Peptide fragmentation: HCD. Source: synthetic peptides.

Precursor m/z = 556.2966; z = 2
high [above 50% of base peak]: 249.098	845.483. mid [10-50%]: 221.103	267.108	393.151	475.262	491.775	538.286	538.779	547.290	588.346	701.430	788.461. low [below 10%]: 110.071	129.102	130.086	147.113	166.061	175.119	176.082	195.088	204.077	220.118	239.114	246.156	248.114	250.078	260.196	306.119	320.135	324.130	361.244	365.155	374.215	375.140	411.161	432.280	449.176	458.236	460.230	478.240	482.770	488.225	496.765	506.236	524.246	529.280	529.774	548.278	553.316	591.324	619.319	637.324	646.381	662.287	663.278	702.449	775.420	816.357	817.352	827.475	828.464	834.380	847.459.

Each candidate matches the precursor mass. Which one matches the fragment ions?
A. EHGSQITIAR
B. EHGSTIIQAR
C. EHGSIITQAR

Chosen: C (EHGSIITQAR).

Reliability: very high, 99%
Fragment annotation:
110.07: Imm-H
175.12: y1
195.09: int HG
239.11: a2
246.16: y2
249.10: b2-H2O
267.11: b2
306.12: b3-H2O
324.13: b3
374.22: y3
393.15: b4-H2O
411.16: b4
458.24: y4-NH3
460.23: b9-H2O^2
475.26: y4
482.77: y9-H2O^2
491.78: y9^2
506.24: b5-H2O
524.25: b5
547.29: precursor-H2O^2
588.35: y5
619.32: b6-H2O
637.32: b6
701.43: y6
788.46: y7
827.48: y8-H2O
828.46: y8-NH3
845.48: y8